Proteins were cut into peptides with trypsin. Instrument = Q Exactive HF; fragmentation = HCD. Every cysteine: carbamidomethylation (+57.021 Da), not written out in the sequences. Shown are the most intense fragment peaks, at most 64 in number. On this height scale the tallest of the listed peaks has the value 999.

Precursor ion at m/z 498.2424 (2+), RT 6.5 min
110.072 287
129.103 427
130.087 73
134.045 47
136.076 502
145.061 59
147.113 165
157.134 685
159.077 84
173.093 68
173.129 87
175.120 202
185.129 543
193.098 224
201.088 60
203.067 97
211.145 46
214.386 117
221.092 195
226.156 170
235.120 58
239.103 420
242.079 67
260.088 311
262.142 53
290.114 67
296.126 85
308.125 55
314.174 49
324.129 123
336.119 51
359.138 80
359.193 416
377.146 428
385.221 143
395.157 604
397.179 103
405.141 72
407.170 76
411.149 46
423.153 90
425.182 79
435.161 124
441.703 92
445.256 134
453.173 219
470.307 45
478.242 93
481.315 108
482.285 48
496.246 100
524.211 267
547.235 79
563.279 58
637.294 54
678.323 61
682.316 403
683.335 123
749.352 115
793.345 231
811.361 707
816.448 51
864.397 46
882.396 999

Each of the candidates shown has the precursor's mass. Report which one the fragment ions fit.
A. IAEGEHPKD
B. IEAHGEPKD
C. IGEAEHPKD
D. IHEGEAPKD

Answer: A (IAEGEHPKD). Matched fragment ions of the b and y series: 10 for A, 8 for B, 7 for C and 6 for D.

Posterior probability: 0.99
Annotated peaks: 110.072 -> H immonium, 134.045 -> y1, 157.134 -> a2, 173.093 -> int AE-CO, 185.129 -> b2, 201.088 -> int AE, 226.156 -> int PK, 235.120 -> int HP, 262.142 -> y2, 314.174 -> b3, 324.129 -> int GEH, 359.193 -> y3, 397.179 -> y7-H2O++, 441.703 -> y8++, 453.173 -> int EGEH, 478.242 -> y4-H2O, 637.294 -> b6, 682.316 -> y6, 793.345 -> y7-H2O, 811.361 -> y7, 882.396 -> y8